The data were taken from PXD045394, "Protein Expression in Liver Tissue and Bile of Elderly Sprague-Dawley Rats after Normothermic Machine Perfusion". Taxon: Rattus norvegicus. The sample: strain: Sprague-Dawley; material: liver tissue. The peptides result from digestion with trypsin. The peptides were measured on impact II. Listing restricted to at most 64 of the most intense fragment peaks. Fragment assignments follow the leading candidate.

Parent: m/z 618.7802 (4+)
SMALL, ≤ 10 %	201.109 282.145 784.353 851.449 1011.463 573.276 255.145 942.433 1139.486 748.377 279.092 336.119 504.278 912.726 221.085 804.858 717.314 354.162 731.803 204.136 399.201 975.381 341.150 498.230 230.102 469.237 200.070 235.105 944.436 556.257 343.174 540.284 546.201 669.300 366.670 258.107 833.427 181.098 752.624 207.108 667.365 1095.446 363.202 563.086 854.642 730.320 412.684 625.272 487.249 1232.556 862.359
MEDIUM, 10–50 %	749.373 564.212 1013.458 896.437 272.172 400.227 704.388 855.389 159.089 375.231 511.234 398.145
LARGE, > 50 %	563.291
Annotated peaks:
* 272.17 = y2
* 400.23 = y3
* 563.29 = y4
* 282.15 = y4^2+
* 749.37 = y5
* 896.44 = y6
* 1011.46 = y7
* 730.32 = y11^2+
* 942.43 = b9
* 1013.46 = b10
* 862.36 = b16^2+
* 255.15 = y2-NH3
* 366.67 = y5-NH3^2+
* 498.23 = b10-H2O^2+
* 258.11 = internal GEA
* 336.12 = internal GYD
* 564.21 = internal PMGYD
* 625.27 = internal FWYQ
* 159.09 = Imm-W
Sequences that fit:
1. GTWEKPGGEAPMGYDFWYQPR | high, 90%
Mods: none
Elemental formula: C115H154N28O32S
Monoisotopic mass: 2471.1005 Da
Mass error: -3.5 ppm
Share of listed intensity explained: 54%
Cleavages seen: 8 of 20
Source protein: Methanethiol oxidase (Selenbp1, Q8VIF7)
Residues: 175-195
Organism: Rattus norvegicus